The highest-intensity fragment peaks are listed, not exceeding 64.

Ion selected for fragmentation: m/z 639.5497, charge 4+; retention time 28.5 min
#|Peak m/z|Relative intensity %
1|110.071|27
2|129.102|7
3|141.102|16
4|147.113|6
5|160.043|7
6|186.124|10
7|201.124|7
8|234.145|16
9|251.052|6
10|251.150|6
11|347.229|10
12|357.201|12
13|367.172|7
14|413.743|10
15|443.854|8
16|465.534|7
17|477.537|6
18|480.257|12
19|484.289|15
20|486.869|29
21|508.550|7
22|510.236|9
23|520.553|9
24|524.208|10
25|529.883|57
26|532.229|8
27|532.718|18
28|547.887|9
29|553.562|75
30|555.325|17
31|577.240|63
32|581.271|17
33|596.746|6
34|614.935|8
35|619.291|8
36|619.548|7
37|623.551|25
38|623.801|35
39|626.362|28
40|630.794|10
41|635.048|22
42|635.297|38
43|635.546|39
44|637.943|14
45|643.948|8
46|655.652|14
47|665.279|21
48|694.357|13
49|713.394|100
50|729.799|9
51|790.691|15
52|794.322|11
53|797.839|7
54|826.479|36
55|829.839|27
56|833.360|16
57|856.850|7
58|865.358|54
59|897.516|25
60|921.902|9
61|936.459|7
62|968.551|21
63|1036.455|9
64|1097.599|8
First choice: (cam)-KM(ox)EESRDDQHEEAALSAAHLSK - 0.50 / K(cam)M(ox)EESRDDQHEEAALSAAHLSK - 0.30
Too few site-determining ions to place the modification firmly.
Labelled peaks, assuming the first:
ion	m/z
y1	147.113
y2	234.145
y3	347.229
y4	484.289
y5	555.325
y6	626.362
y7	713.394
y7++	357.201
y8	826.479
y8++	413.743
y9	897.516
y10	968.551
y11	1097.599
y18+++	655.652
y21+++	790.691
b1	186.124
b8++	532.718
b9++	596.746
b10++	665.279
b10+++	443.854
b11++	729.799
b11+++	486.869
b12++	794.322
b12+++	529.883
b13++	829.839
b13+++	553.562
b14++	865.358
b14+++	577.240
b15++	921.902
b15+++	614.935
b16+++	643.948
b18++	1036.455
y1-H2O	129.102
b8-NH3++	524.208
b14-NH3++	856.850
precursor-CH4SO++++	623.551
precursor-H2O++++	635.048
precursor-NH3++++	635.297
internal-LS	201.124
internal-HL	251.150
internal-SAAH	367.172
imm(H)	110.071
precursor-CH4SO++++ 13C	623.801
precursor-NH3++++ 13C	635.546

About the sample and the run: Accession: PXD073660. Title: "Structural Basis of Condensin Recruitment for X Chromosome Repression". Organism(s): Caenorhabditis elegans. The sample: treatment: BS3 cross-linking; dose: 0.5 mM BS3; extract: in-gel trypsin digest of cross-linked bands. Digestion protease: trypsin. The mass spectrometer used for acquisition was Orbitrap Ascend.